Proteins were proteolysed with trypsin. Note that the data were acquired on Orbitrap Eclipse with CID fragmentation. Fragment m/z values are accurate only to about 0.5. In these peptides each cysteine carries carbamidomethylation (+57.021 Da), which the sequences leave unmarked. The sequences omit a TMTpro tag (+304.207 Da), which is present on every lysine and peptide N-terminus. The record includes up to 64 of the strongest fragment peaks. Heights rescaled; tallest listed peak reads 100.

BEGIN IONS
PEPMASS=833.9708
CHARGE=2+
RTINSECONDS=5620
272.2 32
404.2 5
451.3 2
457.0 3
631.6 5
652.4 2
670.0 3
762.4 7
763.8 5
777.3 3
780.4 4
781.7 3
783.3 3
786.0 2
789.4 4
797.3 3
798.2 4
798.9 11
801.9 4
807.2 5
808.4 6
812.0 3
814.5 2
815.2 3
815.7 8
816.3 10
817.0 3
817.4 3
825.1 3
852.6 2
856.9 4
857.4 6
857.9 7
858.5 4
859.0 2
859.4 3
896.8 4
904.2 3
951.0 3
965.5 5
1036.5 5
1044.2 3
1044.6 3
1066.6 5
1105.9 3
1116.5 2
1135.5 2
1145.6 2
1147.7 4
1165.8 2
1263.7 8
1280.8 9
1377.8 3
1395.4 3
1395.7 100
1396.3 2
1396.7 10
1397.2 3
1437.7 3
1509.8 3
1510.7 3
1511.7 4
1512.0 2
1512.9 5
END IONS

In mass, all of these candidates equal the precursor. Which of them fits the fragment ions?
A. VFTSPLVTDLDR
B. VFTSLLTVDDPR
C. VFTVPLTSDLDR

VFTSLLTVDDPR (B).

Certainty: 99%
Peak assignments: y2 272.2 | b1 404.2 | b3 652.4 | y7-H2O 797.3 | y7 815.7 | b5 852.6 | b6 965.5 | b7 1066.6 | y10 1116.5 | b8-H2O 1147.7 | b8 1165.8 | y11 1263.7 | b9 1280.8 | b10-H2O 1377.8 | b10 1395.7